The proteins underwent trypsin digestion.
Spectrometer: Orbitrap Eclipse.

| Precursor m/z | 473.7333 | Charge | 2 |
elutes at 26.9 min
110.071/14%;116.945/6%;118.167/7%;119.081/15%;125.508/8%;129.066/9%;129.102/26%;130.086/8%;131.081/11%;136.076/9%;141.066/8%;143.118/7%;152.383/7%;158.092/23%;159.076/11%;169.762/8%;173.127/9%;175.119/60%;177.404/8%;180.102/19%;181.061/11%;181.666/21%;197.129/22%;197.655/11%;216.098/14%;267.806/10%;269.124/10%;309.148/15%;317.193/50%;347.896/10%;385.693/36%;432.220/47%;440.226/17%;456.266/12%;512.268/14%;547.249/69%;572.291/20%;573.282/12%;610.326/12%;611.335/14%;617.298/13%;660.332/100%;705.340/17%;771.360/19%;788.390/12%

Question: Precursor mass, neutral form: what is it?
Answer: The m/z less the proton mass (1.00728), all multiplied by 2, is 945.452 Da.

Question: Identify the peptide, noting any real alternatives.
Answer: ASQLDDAAR
P(correct): 99%

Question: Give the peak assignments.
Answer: 131.081 = a2+ | 141.066 = b2-H2O+ | 158.092 = y1-NH3+ | 159.076 = b2+ | 175.119 = y1+ | 216.098 = SQ internal | 269.124 = b3-H2O+ | 317.193 = y3+ | 385.693 = y7-H2O++ | 432.220 = y4+ | 547.249 = y5+ | 660.332 = y6+ | 771.360 = y7-NH3+ | 788.390 = y7+

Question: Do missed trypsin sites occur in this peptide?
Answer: None present.

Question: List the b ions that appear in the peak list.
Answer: b2.